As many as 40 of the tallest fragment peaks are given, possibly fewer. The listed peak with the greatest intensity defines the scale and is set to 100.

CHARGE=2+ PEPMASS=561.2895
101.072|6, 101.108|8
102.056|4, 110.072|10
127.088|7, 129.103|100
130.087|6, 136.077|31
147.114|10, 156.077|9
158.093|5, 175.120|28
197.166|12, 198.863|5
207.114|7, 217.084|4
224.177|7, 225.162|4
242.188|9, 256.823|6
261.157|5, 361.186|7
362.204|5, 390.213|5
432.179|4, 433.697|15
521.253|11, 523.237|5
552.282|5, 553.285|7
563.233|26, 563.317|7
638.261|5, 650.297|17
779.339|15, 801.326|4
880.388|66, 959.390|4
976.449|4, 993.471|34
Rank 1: KLTEEMSQR (0.99)
Monoisotopic mass: 1120.5547 Da; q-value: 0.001; Source protein: Uncharacterized protein (CAALFM_C303820CA, A0A1D8PJS8); Position in protein: 129-137; Neutral mass: 1120.564 Da
Identified fragments: imm Q (101.07); a1 (101.11); imm E (102.06); y1-NH3 (158.09); y1 (175.12); b2-H2O (224.18); b2-NH3 (225.16); b2 (242.19); y3 (390.21); y4 (521.25); prec-H2O^2+ (552.28); y5 (650.30); y6 (779.34); y7 (880.39); y8-NH3 (976.45); y8 (993.47)

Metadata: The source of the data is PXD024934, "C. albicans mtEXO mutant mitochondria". The analysed material came from Candida albicans. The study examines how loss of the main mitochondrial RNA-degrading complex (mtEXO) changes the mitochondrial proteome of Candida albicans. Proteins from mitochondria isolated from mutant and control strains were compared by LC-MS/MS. Isolated mitochondria; filter-aided sample preparation with trypsin digestion on 30 kDa spin filters; LC-MS/MS on an LTQ Orbitrap Elite. Proteins were cut into peptides with trypsin. The instrument in this experiment was LTQ Orbitrap Elite; ions were fragmented by HCD.